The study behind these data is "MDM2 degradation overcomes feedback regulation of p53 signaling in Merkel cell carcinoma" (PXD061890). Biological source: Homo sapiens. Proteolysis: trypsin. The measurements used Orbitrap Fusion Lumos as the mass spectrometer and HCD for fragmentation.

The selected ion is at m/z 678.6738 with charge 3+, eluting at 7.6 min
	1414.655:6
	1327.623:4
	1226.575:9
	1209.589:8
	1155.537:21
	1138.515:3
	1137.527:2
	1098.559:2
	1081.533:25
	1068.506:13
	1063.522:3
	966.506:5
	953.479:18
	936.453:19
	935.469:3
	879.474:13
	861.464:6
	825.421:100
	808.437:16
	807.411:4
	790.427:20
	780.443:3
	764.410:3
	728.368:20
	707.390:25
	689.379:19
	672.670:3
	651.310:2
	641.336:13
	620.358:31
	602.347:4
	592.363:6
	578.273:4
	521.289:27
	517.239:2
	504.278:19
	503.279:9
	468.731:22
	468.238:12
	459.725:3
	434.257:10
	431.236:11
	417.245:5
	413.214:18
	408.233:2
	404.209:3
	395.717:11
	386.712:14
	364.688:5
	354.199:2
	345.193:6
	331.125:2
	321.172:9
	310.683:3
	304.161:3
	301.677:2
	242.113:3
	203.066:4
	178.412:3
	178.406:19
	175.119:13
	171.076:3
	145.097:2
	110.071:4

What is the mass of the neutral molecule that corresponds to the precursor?
2033.000 Da [(m/z − 1.00728) × 3].

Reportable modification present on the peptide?
Affirmative: a TMTpro tag on the N-terminus.

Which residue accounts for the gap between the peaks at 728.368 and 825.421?
The residue matching the gap of 97.053 is proline (P), residue mass 97.053.

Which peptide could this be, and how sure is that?
[TMTpro]-ESVSTASDQPSHSLER
Match probability: 99%

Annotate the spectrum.
110.071 imm H, 175.119 y1, 203.066 internal-SD, 304.161 y2, 321.172 y5++, 331.125 internal-SDQ, 364.688 y6++, 404.209 y7-H2O++, 413.214 y7++, 417.245 y3, 434.257 b1, 468.238 y8-H2O++, 468.731 y8-NH3++, 503.279 b2-H2O, 504.278 y4, 521.289 b2, 578.273 y10++, 592.363 a3, 602.347 b3-H2O, 620.358 b3, 641.336 y5, 651.310 internal-PSHSLE, 672.670 prec-H2O+++, 689.379 b4-H2O, 707.390 b4, 728.368 y6, 780.443 a5, 790.427 b5-H2O, 807.411 y7-H2O, 808.437 b5, 825.421 y7, 861.464 b6-H2O, 879.474 b6, 935.469 y8-H2O, 936.453 y8-NH3, 953.479 y8, 966.506 b7, 1063.522 b8-H2O, 1068.506 y9, 1081.533 b8, 1137.527 y10-H2O, 1138.515 y10-NH3, 1155.537 y10, 1209.589 b9, 1226.575 y11, 1327.623 y12, 1414.655 y13

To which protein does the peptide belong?
Partitioning defective 3 homolog (PARD3, Q8TEW0), residues 961 to 976.